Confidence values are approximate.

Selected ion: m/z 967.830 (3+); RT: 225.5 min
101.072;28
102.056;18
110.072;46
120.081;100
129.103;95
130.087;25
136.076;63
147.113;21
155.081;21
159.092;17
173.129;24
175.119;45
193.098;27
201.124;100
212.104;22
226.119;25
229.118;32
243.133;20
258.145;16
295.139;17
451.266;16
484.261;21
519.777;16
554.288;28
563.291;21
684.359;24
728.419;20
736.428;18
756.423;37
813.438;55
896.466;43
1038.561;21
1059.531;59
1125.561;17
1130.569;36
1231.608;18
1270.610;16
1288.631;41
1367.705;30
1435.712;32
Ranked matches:
- RLGFGGPAGPGASLEVFGTAYC[Carbamidomethyl]TALYLR (confident, 99%)
Mods: carbamidomethylation on C22
Elemental formula: C132H201N35O37S
Calculated monoisotopic mass: 2900.4643 Da
Share of listed intensity explained: 77%
Cleavages seen: 15 of 27
Organism: Homo sapiens
Stretches of unproven order: R1-A8, P10-G11, L14-E15, T23-L25, Y26-L27
Assigned peaks:
imm E	102.056
imm F	120.081
imm Y	136.076
internal-GP	155.081
internal-SL-CO	173.129
y1	175.119
internal-SL	201.124
internal-GGP	212.104
internal-GPA	226.119
internal-EV	229.118
internal-LE	243.133
y3	451.266
b11^2+	484.261
b12^2+	519.777
b13-H2O^2+	554.288
b13^2+	563.291
b15^2+	684.359
a8	728.419
y6	736.428
b8	756.423
b9	813.438
y7	896.466
b12	1038.561
y8	1059.531
y9	1130.569
y10	1231.608
y11-H2O	1270.610
y11	1288.631
b15	1367.705
y12	1435.712

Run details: Sample origin: Homo sapiens. The sample: material: peripheral blood mononuclear cells; treatment: inflammatory stimulation; extract: cytoplasmic protein fraction; method: Q Exactive, shotgun LC-MS/MS. For digestion, trypsin was used. Fragmentation: HCD.